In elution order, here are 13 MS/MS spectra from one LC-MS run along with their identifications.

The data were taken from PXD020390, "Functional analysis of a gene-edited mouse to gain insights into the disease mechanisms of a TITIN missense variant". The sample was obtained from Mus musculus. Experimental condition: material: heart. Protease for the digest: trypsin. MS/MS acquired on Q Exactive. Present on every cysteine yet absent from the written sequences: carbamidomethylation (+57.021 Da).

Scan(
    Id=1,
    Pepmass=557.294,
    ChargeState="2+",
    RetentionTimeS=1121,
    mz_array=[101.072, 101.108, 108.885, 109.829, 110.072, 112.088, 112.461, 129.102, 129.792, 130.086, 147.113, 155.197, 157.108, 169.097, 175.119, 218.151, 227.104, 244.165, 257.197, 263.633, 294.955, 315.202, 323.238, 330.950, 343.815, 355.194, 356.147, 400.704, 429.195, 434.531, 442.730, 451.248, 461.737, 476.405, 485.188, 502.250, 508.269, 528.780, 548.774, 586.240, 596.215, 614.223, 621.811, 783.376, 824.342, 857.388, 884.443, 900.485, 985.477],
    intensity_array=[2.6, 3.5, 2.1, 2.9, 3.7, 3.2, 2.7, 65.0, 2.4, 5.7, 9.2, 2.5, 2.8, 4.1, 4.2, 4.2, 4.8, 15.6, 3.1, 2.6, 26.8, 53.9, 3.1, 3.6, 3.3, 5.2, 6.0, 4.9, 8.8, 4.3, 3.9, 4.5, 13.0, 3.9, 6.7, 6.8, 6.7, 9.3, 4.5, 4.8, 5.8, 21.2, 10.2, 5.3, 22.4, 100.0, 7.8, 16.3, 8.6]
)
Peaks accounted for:
101.108  a1
129.102  y1-H2O
130.086  y1-NH3
147.113  y1
244.165  y2
257.197  b2
355.194  y3-H2O
356.147  int. PEE
429.195  y7++
485.188  int. PEEE
502.250  y4
548.774  p-NH3++
857.388  y7
985.477  y8
Putative peptide: KKPEEEEPK (98%)
Modifications: none
Intensity explained: 47%
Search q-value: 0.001
Stretches of unproven order: P3-E5

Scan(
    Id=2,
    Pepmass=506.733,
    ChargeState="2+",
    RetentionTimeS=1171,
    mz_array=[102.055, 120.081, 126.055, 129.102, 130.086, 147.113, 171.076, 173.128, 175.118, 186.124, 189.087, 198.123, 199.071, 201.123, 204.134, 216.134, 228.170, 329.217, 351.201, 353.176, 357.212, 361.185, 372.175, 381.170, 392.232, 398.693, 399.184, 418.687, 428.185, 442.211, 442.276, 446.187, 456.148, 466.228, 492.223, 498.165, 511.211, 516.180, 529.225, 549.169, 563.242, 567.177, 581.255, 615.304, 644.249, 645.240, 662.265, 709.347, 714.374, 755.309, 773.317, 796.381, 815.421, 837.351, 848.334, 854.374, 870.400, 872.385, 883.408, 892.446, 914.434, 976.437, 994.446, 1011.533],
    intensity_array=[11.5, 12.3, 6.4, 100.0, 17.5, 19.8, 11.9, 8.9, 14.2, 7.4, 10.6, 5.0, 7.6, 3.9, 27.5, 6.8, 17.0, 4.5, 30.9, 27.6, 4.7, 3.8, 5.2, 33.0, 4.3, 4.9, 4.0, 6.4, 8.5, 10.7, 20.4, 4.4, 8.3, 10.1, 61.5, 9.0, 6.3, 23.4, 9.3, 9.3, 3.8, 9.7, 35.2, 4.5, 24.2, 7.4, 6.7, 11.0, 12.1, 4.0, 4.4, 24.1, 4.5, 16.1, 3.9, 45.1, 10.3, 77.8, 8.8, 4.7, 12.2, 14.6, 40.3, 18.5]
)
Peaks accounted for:
102.055  a1
120.081  imm F
129.102  y1-H2O
130.086  y1-NH3
147.113  y1
186.124  y2-H2O
189.087  a2
199.071  b2-H2O
204.134  y2
351.201  y3
398.693  y7++
442.211  y8++
446.187  int. SKDD
466.228  y4
529.225  b5-H2O
563.242  y5-H2O
581.255  y5
644.249  b6-H2O
645.240  b6-NH3
662.265  b6
709.347  y6
796.381  y7
848.334  b8-H2O
883.408  y8
Putative peptide: ESSKDDFGK (99%)
Modifications: none
Intensity explained: 41%
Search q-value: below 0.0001
Stretches of unproven order: none

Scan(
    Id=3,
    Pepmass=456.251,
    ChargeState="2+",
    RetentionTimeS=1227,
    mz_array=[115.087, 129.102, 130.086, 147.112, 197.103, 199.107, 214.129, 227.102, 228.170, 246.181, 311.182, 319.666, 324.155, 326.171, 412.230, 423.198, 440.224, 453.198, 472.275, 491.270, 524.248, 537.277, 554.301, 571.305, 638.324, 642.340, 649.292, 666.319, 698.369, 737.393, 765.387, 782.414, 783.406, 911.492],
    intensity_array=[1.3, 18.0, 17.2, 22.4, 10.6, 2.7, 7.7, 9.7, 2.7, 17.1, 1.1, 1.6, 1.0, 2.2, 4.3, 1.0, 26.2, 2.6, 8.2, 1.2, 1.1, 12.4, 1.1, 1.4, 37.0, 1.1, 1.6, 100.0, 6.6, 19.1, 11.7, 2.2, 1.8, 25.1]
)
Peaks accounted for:
129.102  y1-H2O
130.086  y1-NH3
147.112  y1
197.103  b2-NH3
199.107  int. PE-CO
214.129  b2
227.102  int. PE
228.170  y2-H2O
246.181  y2
311.182  b3
324.155  int. PEP
326.171  int. PEV
412.230  a4
423.198  b4-NH3
440.224  b4
453.198  int. PEPE
472.275  y4
537.277  b5
638.324  a6
649.292  b6-NH3
666.319  b6
698.369  y6
737.393  a7
765.387  b7
911.492  p
Putative peptide: GRPEPEVK (99%)
Modifications: none
Intensity explained: 97%
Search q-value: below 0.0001
Stretches of unproven order: G1-R2

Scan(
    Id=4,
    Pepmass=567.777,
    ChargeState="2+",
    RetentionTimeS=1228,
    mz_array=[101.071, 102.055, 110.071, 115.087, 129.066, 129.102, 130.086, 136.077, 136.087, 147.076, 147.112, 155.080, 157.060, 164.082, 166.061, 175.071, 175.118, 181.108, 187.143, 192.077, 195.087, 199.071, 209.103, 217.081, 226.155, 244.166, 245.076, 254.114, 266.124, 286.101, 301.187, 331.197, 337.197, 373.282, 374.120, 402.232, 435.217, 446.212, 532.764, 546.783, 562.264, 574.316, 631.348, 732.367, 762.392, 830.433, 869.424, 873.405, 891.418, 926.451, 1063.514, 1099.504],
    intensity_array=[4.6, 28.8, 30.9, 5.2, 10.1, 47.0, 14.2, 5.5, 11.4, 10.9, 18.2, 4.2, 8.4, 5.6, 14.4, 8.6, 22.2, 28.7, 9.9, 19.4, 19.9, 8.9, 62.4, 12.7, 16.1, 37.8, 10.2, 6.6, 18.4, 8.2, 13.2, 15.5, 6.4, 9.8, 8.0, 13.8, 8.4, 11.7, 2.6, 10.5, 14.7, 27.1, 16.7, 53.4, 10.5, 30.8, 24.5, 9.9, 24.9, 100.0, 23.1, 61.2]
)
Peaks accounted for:
110.071  imm H
129.102  y1-H2O
130.086  y1-NH3
147.112  y1
155.080  int. GP
181.108  a2
195.087  int. HG
209.103  b2
226.155  y2-H2O
244.166  y2
266.124  b3
301.187  y3
402.232  y4
435.217  y8++
562.264  y5
732.367  y7
869.424  y8
926.451  y9
1063.514  y10
Putative peptide: AHGHGLCTGPK (99%)
Modifications: only the fixed ones
Intensity explained: 55%
Stretches of unproven order: G5-L6

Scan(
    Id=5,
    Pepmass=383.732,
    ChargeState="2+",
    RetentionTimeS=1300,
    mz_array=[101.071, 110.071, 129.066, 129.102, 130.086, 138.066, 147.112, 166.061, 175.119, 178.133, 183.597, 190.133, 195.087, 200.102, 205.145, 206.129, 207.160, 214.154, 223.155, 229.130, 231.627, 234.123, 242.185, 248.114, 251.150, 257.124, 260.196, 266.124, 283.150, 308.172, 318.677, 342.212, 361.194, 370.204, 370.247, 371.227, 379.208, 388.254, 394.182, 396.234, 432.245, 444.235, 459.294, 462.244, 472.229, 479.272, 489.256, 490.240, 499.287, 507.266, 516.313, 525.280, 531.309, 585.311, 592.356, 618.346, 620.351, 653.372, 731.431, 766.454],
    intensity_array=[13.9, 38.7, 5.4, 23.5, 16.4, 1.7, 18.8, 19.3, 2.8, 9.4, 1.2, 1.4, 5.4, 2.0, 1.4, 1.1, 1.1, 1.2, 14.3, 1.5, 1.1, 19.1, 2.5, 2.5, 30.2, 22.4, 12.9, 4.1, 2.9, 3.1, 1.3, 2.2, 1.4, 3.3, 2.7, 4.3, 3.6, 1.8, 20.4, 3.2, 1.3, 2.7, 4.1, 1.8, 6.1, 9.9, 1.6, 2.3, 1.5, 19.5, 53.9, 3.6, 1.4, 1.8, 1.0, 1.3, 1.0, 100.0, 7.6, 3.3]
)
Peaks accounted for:
101.071  imm Q
110.071  imm H
129.066  int. GA
129.102  y1-H2O
130.086  y1-NH3
147.112  y1
195.087  int. HG
200.102  int. AQ
223.155  a2
242.185  y2-H2O
251.150  b2
257.124  int. GAQ
260.196  y2
266.124  int. HGA
308.172  b3
318.677  y6-NH3++
361.194  b4-H2O
371.227  y3-NH3
379.208  b4
388.254  y3
394.182  int. HGAQ
459.294  y4
479.272  a5
489.256  b5-H2O
490.240  b5-NH3
499.287  y5-NH3
507.266  b5
516.313  y5
592.356  a6
620.351  b6
653.372  y6
766.454  p
Putative peptide: LHGAQLK (99%)
Modifications: none
Intensity explained: 81%
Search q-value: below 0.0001
Stretches of unproven order: none

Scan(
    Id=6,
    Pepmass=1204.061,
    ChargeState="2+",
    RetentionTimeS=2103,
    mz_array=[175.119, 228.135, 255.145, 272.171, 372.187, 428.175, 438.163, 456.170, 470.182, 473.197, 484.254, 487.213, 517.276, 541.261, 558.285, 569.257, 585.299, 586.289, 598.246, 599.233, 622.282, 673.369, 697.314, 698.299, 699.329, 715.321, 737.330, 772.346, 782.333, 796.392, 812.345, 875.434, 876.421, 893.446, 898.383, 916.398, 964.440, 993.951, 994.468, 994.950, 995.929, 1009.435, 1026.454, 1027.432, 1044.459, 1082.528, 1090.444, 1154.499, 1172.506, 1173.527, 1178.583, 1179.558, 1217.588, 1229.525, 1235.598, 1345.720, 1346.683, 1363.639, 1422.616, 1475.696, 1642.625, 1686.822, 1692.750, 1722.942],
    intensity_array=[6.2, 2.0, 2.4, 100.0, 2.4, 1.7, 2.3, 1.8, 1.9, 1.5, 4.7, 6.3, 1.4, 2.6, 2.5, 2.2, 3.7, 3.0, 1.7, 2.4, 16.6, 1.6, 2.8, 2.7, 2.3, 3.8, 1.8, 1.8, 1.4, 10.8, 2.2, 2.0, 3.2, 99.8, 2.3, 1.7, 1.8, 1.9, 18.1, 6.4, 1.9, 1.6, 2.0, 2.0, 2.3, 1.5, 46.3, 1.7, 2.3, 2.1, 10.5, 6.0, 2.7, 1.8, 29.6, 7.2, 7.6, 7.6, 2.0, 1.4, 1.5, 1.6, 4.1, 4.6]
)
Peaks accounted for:
175.119  y1
228.135  int. NL
255.145  y2-NH3
272.171  y2
372.187  int. GSNL
428.175  int. NTPD
456.170  b5-NH3
473.197  b5
484.254  y4
558.285  a6
569.257  b6-NH3
585.299  y5
586.289  b6
622.282  int. PPNTPD
697.314  b7-H2O
698.299  b7-NH3
699.329  y6
715.321  b7
772.346  b8
796.392  y7
812.345  b9-NH3
875.434  y8-H2O
876.421  y8-NH3
893.446  y8
898.383  b10-H2O
916.398  b10
1026.454  b11-H2O
1027.432  b11-NH3
1044.459  b11
1154.499  b12-H2O
1172.506  b12
1178.583  y11
1217.588  y12-H2O
1229.525  b13
1235.598  y12
1363.639  y13
Putative peptide: VDGSNLEGGSQQGPSTPPNTPDPR (99%)
Modifications: none
Intensity explained: 71%
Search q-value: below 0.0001
Stretches of unproven order: V1-N5, G9-S10, P14-T16, P21-D22

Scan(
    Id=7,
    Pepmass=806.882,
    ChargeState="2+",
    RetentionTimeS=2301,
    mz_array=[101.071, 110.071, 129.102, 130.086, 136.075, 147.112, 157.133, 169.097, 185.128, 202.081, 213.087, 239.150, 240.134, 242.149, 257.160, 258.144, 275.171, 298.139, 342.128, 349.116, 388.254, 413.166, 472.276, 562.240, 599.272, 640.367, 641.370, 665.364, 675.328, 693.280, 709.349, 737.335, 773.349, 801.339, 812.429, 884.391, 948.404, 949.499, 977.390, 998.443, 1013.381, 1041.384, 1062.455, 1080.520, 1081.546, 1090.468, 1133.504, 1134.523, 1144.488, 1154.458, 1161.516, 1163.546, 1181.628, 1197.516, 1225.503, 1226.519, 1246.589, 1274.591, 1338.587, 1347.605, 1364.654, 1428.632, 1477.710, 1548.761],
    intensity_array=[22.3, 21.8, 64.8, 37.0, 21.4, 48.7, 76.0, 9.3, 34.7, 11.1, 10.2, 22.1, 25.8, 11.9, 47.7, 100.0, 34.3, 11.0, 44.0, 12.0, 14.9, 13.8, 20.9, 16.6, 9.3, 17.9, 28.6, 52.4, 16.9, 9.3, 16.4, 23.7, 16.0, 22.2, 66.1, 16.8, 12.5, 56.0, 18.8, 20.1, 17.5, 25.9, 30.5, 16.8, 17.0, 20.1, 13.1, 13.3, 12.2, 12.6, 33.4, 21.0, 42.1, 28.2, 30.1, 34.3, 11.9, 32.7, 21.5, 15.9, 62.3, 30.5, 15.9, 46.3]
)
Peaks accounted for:
101.071  imm Q
110.071  imm H
129.102  y1-H2O
130.086  y1-NH3
136.075  imm Y
147.112  y1
157.133  a2
185.128  b2
202.081  int. SN
242.149  int. IQ
257.160  y2-H2O
258.144  y2-NH3
275.171  y2
349.116  int. SNM(ox)
388.254  y3
665.364  y6
737.335  b7-CH4SO
801.339  b7
812.429  y7
948.404  b8
949.499  y8
998.443  b10-CH4SO
1062.455  b10
1080.520  y9
1161.516  b11-CH4SO
1197.516  a11
1225.503  b11
1274.591  b12-CH4SO
1338.587  b12
1428.632  y12
Putative peptide: ALSNM(ox)MHFGGYIQK (95%)
Modifications: oxidation on M5
Intensity explained: 59%
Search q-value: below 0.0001
Stretches of unproven order: A1-L2, S3-M5

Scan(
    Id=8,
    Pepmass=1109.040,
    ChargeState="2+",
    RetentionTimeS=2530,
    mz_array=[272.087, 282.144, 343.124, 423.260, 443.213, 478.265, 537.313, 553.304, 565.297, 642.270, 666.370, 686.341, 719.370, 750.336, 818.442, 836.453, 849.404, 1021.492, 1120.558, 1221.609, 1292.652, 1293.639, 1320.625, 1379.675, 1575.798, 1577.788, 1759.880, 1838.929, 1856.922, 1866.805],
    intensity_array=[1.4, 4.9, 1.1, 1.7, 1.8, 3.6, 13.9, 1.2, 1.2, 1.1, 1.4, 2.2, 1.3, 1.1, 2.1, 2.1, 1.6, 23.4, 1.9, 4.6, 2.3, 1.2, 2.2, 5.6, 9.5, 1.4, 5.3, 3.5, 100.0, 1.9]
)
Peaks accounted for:
272.087  b3-H2O
282.144  int. PPS
343.124  b4-H2O
478.265  int. PPSPV
537.313  y5
565.297  int. PPSPVS
642.270  b7
1021.492  y9
1120.558  y10
1221.609  y11
1292.652  y12
1293.639  b14
1379.675  y13
1575.798  y15
1759.880  y17
1838.929  y18-H2O
1856.922  y18
Putative peptide: SDSAPPSPVSATVPEEEPPAPR (99%)
Modifications: none
Intensity explained: 89%
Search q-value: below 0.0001
Stretches of unproven order: S1-A4, P6-S7, P8-V9, P18-R22

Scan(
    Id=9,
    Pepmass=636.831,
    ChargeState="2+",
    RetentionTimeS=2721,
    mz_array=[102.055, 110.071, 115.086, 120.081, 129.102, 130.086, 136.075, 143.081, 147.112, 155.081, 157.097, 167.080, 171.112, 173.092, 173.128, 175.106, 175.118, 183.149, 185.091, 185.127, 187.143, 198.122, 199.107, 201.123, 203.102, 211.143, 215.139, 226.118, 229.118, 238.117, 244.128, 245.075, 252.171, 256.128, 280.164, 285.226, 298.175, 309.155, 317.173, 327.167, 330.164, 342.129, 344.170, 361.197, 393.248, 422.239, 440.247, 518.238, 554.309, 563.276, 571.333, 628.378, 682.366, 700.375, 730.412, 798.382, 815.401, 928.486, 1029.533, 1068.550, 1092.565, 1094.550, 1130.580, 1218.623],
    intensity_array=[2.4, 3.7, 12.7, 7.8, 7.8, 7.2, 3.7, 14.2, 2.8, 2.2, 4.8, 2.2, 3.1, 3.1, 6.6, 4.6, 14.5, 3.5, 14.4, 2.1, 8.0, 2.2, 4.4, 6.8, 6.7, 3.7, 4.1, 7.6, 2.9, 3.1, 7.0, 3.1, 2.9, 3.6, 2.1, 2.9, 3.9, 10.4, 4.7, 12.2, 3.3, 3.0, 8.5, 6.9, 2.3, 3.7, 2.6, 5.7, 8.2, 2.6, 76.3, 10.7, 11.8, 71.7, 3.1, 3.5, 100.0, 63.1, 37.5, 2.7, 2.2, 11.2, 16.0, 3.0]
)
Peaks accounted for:
102.055  imm E
115.086  a2
143.081  b2
155.081  int. AT-H2O
173.092  int. AT
175.106  int. TT-CO
175.118  y1
183.149  int. PI-CO
185.091  int. TT-H2O
187.143  int. TL-CO
201.123  int. LD-CO
203.102  int. TT
211.143  int. PI
215.139  int. TL
226.118  b3-H2O
229.118  int. LD
244.128  b3
245.075  int. DE
327.167  b4-H2O
330.164  int. TLD
342.129  int. DEP
344.170  y2-NH3
361.197  y2
440.247  b5-H2O
554.309  y4-NH3
571.333  y4
682.366  y5-H2O
700.375  y5
798.382  y6-NH3
815.401  y6
928.486  y7
1029.533  y8
1130.580  y9
Putative peptide: AATTLDEPIWR (99%)
Modifications: none
Intensity explained: 80%
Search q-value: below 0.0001
Stretches of unproven order: P8-I9

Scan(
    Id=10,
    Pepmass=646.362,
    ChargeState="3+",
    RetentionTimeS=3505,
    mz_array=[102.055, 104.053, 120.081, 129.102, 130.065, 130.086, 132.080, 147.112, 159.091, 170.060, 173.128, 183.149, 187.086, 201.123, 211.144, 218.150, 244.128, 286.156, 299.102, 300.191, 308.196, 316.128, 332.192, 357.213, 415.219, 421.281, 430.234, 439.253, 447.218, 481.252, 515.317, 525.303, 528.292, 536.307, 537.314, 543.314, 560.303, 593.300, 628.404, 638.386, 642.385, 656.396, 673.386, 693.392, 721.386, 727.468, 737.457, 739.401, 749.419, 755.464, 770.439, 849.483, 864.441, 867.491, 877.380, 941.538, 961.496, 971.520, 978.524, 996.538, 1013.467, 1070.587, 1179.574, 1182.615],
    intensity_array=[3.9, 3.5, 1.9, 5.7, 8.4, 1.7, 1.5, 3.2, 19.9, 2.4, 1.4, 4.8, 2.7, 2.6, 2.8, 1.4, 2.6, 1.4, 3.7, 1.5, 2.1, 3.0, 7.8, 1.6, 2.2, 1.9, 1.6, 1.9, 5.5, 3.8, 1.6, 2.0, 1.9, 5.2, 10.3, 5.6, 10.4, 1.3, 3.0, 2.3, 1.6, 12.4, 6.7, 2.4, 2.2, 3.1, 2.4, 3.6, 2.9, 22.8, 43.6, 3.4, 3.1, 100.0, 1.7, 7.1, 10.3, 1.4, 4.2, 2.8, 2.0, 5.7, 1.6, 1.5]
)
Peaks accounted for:
102.055  imm E
129.102  y1-H2O
130.086  y1-NH3
147.112  y1
159.091  imm W
183.149  int. PI-CO
201.123  y2-NH3
211.144  int. PI
218.150  y2
244.128  b2
286.156  int. VW
300.191  int. SVL
308.196  int. PPI
316.128  int. WE
332.192  y4
415.219  int. DSVL
421.281  int. PPII
430.234  b4
439.253  int. PIID
447.218  y5
515.317  a5
525.303  b5-H2O
536.307  y15+++
543.314  b5
560.303  y6
628.404  a6
638.386  b6-H2O
656.396  b6
673.386  y7
727.468  a7
737.457  b7-H2O
755.464  b7
770.439  y8
849.483  y9-H2O
867.491  y9
941.538  b8
978.524  y10-H2O
996.538  y10
1070.587  b9
1182.615  y11
Putative peptide: KDSVLLVWEPPIIDGGAK (99%)
Modifications: none
Intensity explained: 81%
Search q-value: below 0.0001
Stretches of unproven order: K1-D2

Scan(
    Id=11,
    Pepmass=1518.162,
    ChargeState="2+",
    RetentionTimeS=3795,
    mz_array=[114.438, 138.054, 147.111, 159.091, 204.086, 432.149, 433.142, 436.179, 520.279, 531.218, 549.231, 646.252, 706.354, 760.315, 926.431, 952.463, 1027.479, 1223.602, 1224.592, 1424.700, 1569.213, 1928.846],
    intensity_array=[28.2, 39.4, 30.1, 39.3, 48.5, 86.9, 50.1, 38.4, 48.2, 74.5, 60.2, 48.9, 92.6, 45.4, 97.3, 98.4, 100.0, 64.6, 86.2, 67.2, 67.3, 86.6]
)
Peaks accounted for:
147.111  y1
159.091  imm W
432.149  b4-H2O
433.142  b4-NH3
520.279  y4
531.218  b5-H2O
549.231  b5
646.252  b6-NH3
706.354  y5
926.431  y7
1027.479  y8
1223.602  y10
1424.700  y13
1928.846  y17
Putative peptide: NSM(ox)TVNWEEPEYDGGSPVTGYWLEMK (90%)
Modifications: oxidation on M3
Intensity explained: 68%
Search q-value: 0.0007
Stretches of unproven order: N1-V5, N6-E9, P10-D13, G14-S16, P17-V18, G20-Y21, L23-M25

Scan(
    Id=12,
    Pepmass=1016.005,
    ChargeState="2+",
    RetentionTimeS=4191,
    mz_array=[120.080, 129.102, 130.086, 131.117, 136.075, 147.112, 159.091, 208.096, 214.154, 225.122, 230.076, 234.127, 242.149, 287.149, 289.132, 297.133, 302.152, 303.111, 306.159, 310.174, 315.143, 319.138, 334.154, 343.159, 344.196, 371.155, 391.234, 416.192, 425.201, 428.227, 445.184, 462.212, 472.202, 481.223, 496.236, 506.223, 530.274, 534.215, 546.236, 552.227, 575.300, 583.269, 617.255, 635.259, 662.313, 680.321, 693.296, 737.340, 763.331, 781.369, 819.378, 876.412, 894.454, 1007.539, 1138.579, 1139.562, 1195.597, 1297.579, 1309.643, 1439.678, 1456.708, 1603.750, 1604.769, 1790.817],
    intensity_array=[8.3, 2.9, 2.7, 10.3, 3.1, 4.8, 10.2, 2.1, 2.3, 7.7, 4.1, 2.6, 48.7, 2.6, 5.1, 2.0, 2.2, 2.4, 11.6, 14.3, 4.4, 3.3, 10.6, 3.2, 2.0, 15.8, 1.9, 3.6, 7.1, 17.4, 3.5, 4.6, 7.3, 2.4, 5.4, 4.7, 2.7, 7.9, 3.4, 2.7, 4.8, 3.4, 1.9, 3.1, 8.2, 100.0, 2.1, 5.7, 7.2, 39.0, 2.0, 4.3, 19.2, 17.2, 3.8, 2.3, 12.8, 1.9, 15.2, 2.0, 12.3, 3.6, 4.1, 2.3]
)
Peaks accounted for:
120.080  imm F
129.102  y1-H2O
130.086  y1-NH3
136.075  imm Y
147.112  y1
159.091  imm W
214.154  a2
225.122  b2-NH3
242.149  b2
287.149  int. QW-CO
302.152  int. GML
303.111  int. NGM
306.159  int. WF-CO
310.174  y2
315.143  int. QW
319.138  int. FNG
334.154  int. WF
371.155  int. PSAD
416.192  int. NGML
425.201  y3
428.227  b3
462.212  int. QWF
481.223  int. WFF
496.236  y4
534.215  int. PSADY
575.300  b4
583.269  y5
662.313  y6-H2O
680.321  y6
781.369  y7
819.378  b6-NH3
894.454  y8
1007.539  y9
1138.579  y10
1195.597  y11
1309.643  y12
1439.678  y13-NH3
1456.708  y13
Putative peptide: IQWFFNGMLLTPSADYK (99%)
Modifications: none
Intensity explained: 82%
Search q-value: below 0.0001
Stretches of unproven order: I1-Q2

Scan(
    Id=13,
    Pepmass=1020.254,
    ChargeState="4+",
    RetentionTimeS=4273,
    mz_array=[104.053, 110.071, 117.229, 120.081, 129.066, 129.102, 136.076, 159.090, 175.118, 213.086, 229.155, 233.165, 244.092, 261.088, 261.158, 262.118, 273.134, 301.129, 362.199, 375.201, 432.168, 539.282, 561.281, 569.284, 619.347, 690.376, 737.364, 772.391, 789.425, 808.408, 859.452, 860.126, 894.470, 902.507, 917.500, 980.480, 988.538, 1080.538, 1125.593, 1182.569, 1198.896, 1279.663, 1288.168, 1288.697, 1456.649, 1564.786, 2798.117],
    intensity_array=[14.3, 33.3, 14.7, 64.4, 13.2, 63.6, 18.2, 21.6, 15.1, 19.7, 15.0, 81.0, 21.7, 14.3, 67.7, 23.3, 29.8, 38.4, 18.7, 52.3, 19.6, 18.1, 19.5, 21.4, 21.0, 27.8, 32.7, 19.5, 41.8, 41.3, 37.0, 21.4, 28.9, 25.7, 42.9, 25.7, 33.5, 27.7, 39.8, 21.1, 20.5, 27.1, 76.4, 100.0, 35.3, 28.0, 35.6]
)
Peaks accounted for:
104.053  imm M
110.071  imm H
120.081  imm F
129.066  int. GA
129.102  y1-H2O
136.076  imm Y
159.090  imm W
233.165  a2
261.088  int. ME
261.158  b2
262.118  int. FN
273.134  int. NW-CO
301.129  int. NW
362.199  y3
375.201  b3
432.168  int. NWM
539.282  int. PLDNV
561.281  b4
619.347  y6
690.376  y7
917.500  y10
988.538  y11
1125.593  y12
1279.663  y26-NH3++
1288.168  y26++
1564.786  y30++
Putative peptide: FINWMEEEFNYPLDNVHLLGYSLGAHAAGVAGSLTNK (90%)
Modifications: none
Intensity explained: 59%
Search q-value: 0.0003
Stretches of unproven order: F1-I2, M5-E7, E8-Y11, P12-A25, A28-V30, G32-L34, T35-K37